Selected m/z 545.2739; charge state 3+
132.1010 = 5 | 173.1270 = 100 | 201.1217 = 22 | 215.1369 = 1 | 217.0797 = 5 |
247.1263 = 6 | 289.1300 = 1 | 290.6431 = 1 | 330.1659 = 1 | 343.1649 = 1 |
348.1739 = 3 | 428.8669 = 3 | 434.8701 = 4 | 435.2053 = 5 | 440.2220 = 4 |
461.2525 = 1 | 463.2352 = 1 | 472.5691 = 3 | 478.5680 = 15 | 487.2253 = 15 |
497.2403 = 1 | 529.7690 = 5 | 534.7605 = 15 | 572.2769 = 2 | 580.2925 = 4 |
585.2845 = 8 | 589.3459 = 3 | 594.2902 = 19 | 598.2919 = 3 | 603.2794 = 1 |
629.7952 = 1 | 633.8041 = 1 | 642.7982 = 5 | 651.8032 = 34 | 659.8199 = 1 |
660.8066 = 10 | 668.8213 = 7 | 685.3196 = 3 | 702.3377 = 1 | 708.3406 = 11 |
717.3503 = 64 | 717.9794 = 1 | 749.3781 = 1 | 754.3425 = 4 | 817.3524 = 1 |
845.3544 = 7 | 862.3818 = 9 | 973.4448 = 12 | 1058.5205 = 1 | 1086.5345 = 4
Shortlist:
  TVPARDGTSC(cam)KLTDL [99%]
Chemical formula: C67H116N20O25S; Theoretical neutral mass: 1632.8141 Da; Precursor neutral mass: 1632.800 Da; Residues whose order the peaks leave open: T1-V2, A4-S9
Identified fragments: 132.1010 [y1], 247.1263 [y2], 348.1739 [y3], 461.2525 [y4], 589.3459 [y5], 749.3781 [y6], 668.8213 [y12 2+], 717.3503 [y13 2+], 478.5680 [y13 3+], 201.1217 [b2], 330.1659 [y3-H2O], 659.8199 [y12-H2O 2+], 708.3406 [y13-H2O 2+], 173.1270 [a2], 215.1369 [int LT], 217.0797 [int TD], 289.1300 [int C(cam)K], 440.2220 [int PARD], 497.2403 [int PARDG], 598.2919 [int PARDGT]

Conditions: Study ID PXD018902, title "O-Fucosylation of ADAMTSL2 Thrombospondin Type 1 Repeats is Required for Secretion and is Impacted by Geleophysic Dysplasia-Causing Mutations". The sample material stems from Mus musculus. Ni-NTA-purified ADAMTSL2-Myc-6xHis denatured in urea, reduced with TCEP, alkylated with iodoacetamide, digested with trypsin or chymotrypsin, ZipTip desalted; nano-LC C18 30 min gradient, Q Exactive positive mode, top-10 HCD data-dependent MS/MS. Recorded for this sample: strain: HEK293T (expression host); material: purified recombinant ADAMTSL2-Myc-6xHis protein. Peptides were produced with chymotrypsin as the protease. These are HCD spectra acquired on Q Exactive.